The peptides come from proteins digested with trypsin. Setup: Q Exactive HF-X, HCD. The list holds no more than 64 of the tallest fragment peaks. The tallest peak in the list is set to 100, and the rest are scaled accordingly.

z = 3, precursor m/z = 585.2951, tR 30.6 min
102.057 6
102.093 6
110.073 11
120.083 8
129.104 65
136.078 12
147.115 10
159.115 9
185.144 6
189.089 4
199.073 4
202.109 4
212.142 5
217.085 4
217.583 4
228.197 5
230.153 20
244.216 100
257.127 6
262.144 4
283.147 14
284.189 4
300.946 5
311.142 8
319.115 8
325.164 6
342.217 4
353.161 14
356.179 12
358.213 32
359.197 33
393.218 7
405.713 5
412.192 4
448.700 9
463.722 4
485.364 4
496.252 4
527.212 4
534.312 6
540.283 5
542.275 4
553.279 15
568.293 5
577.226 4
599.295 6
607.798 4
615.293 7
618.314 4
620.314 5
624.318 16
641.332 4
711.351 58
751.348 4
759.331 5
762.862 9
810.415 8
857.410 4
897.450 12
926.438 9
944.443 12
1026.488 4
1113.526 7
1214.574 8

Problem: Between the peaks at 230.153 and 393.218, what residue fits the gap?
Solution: A difference of 163.065 is observed; it matches tyrosine (Y), residue mass 163.063.

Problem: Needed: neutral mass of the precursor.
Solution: Computed: 1752.863 Da. Method: (m/z − 1.00728) × 3.

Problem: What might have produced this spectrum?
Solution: {"TKYFTSESVSAGHPDK": "near certain"}

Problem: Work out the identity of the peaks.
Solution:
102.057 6 immonium E
102.093 6 unknown
110.073 11 immonium H
120.083 8 immonium F
129.104 65 y(1)-H2O
136.078 12 immonium Y
147.115 10 y(1)
159.115 9 unknown
185.144 6 unknown
189.089 4 int(TS)
199.073 4 int(SE-H2O)
202.109 4 unknown
212.142 5 b(2)-H2O
217.085 4 int(SE)
217.583 4 unknown
228.197 5 unknown
230.153 20 b(2)
244.216 100 unknown
257.127 6 unknown
262.144 4 y(2)
283.147 14 int(YF-CO)
284.189 4 unknown
300.946 5 unknown
311.142 8 int(YF)
319.115 8 unknown
325.164 6 unknown
342.217 4 unknown
353.161 14 int(SAGH)
356.179 12 y(7)++
358.213 32 unknown
359.197 33 y(3)
393.218 7 b(3)
405.713 5 y(8)++
412.192 4 int(YFT)
448.700 9 unknown
463.722 4 b(8)-H2O++
485.364 4 unknown
496.252 4 y(4)
527.212 4 unknown
534.312 6 unknown
540.283 5 b(4)
542.275 4 unknown
553.279 15 y(5)
568.293 5 unknown
577.226 4 unknown
599.295 6 unknown
607.798 4 y(12)++
615.293 7 unknown
618.314 4 unknown
620.314 5 unknown
624.318 16 y(6)
641.332 4 b(5)
711.351 58 y(7)
751.348 4 unknown
759.331 5 unknown
762.862 9 y(14)++
810.415 8 y(8)
857.410 4 b(7)
897.450 12 y(9)
926.438 9 b(8)-H2O
944.443 12 b(8)
1026.488 4 y(10)
1113.526 7 y(11)
1214.574 8 y(12)